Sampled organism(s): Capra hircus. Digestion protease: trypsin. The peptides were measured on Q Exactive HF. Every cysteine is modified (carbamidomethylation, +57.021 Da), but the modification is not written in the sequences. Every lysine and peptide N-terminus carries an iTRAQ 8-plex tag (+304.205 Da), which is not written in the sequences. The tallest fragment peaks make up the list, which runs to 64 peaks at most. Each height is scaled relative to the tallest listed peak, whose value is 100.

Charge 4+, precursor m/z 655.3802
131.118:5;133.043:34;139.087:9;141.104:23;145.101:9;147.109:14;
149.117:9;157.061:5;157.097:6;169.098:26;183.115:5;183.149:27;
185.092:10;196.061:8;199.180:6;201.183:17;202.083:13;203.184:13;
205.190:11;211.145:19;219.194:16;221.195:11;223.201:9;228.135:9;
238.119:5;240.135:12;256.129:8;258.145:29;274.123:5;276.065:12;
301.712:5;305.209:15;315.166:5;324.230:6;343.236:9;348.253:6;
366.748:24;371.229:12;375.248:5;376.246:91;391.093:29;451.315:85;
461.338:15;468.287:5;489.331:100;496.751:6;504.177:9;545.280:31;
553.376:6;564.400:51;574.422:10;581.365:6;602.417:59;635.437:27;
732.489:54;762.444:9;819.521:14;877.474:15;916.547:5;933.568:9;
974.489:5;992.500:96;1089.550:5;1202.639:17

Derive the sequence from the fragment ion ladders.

Precursor m/z 655.3802, charge 4+, neutral mass 2617.492 Da.

The y ladder begins at 19.018 (water plus a proton) and is read from the C-terminus:
y1 451.315: +432.297 = K(+304.21)
y2 564.400: +113.085 = L/I
y3 635.437: +71.037 = A
y4 732.489: +97.052 = P
y5 819.521: +87.032 = S
y6 933.568: +114.047 = N
Last y ion to whole peptide (MH+): 1684.93 = a stretch that the mass alone does not identify

b series, read from the N-terminus, starting from a proton (1.007):
b1 376.246: +375.239 = A with the terminal +304.21
b2 489.331: +113.085 = L/I
b3 602.417: +113.086 = L/I
b4 762.444: +160.027 = C(+57.02)
b5 877.474: +115.030 = D
b6 992.500: +115.026 = D
b7 1089.550: +97.050 = P
b8 1202.639: +113.089 = L/I

Joining the ladders at b 1202.639 and y 933.568: 483.30 = a stretch that the mass alone does not identify

Reading, N- to C-terminus: ALLCDDPL<gap 483.30>NSPALK (unresolved stretches are given as masses). Any L could be I.

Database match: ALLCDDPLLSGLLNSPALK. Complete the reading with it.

483.30 Da is LSGLL, whose residues add up to 483.306.
Calculated mass 2617.497 Da; observed 2617.492 Da.

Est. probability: 99%
Annotation:
m/z 133.043: immonium C(cam)
m/z 157.097: SP-CO internal
m/z 169.098: PA internal
m/z 183.149: PL-CO internal
m/z 185.092: SP internal
m/z 202.083: NS internal
m/z 211.145: PL internal
m/z 228.135: LN internal
m/z 238.119: SPA-H2O internal
m/z 240.135: LSG-H2O internal
m/z 256.129: SPA internal
m/z 258.145: LSG internal
m/z 274.123: LC internal
m/z 276.065: CD internal
m/z 305.209: tag ion
m/z 315.166: LNS internal
m/z 324.230: PLL internal
m/z 348.253: a1
m/z 366.748: y4++
m/z 371.229: LLSG internal
m/z 376.246: b1
m/z 391.093: CDD internal
m/z 451.315: y1
m/z 461.338: a2
m/z 489.331: b2
m/z 504.177: LCDD internal
m/z 564.400: y2
m/z 574.422: a3
m/z 581.365: PLLSGL internal
m/z 602.417: b3
m/z 635.437: y3
m/z 732.489: y4
m/z 762.444: b4
m/z 819.521: y5
m/z 877.474: b5
m/z 916.547: y6-NH3
m/z 933.568: y6
m/z 974.489: b6-H2O
m/z 992.500: b6
m/z 1089.550: b7
m/z 1202.639: b8